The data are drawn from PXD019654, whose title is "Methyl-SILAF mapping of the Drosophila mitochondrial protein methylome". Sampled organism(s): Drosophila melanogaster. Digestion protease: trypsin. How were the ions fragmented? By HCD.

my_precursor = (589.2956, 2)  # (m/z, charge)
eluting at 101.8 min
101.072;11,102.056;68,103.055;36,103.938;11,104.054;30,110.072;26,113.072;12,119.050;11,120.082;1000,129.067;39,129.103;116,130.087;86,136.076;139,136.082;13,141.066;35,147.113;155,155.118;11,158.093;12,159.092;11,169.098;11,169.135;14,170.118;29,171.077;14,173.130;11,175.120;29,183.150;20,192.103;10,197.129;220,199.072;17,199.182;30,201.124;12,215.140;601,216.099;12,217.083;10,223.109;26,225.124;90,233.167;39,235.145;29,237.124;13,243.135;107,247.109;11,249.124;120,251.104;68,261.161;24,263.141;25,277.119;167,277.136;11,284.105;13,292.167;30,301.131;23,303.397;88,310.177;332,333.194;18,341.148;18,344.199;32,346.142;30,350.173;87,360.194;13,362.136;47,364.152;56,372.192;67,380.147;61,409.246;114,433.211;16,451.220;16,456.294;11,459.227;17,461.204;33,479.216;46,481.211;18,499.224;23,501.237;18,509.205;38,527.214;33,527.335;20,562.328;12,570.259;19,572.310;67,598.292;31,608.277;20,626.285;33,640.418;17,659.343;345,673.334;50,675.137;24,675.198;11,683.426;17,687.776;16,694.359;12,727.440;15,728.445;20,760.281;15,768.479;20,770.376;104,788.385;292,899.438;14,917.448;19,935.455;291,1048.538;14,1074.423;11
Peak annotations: y1 +K at 147.113; y2 +Y at 310.177; y3 +V at 409.246; y4 +Y at 572.310; y5 +S at 659.343; y6 +E at 788.385; y7 +F at 935.455; y8 +L at 1048.538; b2 +EL at 243.135; y1-H2O at 129.103; y1-NH3 at 130.087; y2-H2O at 292.167; y6-H2O at 770.376; y7-H2O at 917.448; y7-H2O 2+ at 459.227; b2-H2O at 225.124; b3-H2O at 372.192; b4-H2O at 501.237; a1 at 102.056; a2 at 215.140; int. ES-H2O at 199.072; int. ES at 217.083; int. SY-CO at 223.109; int. LF-CO at 233.167; int. YV-CO at 235.145; int. FE-CO at 249.124; int. SY at 251.104; int. LF at 261.161; int. YV at 263.141; int. FE at 277.119; int. FES-H2O at 346.142; int. SYV at 350.173; int. ESY-H2O at 362.136; int. FES at 364.152; int. ESY at 380.147; int. ESYV at 479.216; int. FESY at 527.214; immonium F at 120.082; immonium Y at 136.076
Call: ELFESYVYK
Estimated probability: 99%
Calculated monoisotopic mass: 1176.5703 Da
Explained intensity: 77%
Backbone bonds with an ion: 8 of 8
From protein: Transmembrane GTPase Marf (Marf, Q7YU24)
Organism: Drosophila melanogaster
Measured neutral mass: 1176.577 Da
Order taken from the database: none